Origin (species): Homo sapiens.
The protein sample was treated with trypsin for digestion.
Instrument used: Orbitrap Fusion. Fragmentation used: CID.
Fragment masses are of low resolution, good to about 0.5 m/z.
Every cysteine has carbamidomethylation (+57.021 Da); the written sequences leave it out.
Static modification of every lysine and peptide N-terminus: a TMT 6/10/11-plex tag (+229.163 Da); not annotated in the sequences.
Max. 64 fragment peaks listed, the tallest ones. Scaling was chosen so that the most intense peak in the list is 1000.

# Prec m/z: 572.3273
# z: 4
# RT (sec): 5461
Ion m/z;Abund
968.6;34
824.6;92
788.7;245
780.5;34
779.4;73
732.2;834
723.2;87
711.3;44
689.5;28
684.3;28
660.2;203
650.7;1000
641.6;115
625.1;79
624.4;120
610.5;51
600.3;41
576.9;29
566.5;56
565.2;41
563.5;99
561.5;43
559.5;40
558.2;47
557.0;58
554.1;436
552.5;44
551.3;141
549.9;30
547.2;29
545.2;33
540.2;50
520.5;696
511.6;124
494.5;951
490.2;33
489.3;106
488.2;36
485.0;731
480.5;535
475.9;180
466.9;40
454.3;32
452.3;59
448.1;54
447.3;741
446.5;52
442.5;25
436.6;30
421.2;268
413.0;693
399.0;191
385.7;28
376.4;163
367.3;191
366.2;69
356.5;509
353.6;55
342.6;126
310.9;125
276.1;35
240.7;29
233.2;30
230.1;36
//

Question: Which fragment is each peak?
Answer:
- b4^2, 356.5
- y1, 376.4
- b5^2, 413.0
- a2, 452.3
- b2, 480.5
- y7^2, 485.0
- y2, 489.3
- y2+i, 490.2
- b6^2, 494.5
- y8-H2O^2, 511.6
- y8^2, 520.5
- b3, 551.3
- b3+i, 552.5
- y9^2, 576.9
- b8^2, 624.4
- y10-H2O^2, 641.6
- y10^2, 650.7
- b9^2, 660.2
- b4, 711.3
- y11-H2O^2, 723.2
- y11^2, 732.2
- y12^2, 788.7
- b5, 824.6
- y7, 968.6

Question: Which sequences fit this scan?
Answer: IHACLYFIAPTGHSLK
P(correct): 0.99

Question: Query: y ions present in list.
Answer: y1, y2, y7, y8, y9, y10, y11 and y12.

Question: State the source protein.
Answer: Septin-11 (SEPTIN11, Q9NVA2), residues 147 to 162.

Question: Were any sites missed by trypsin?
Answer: Count: 0.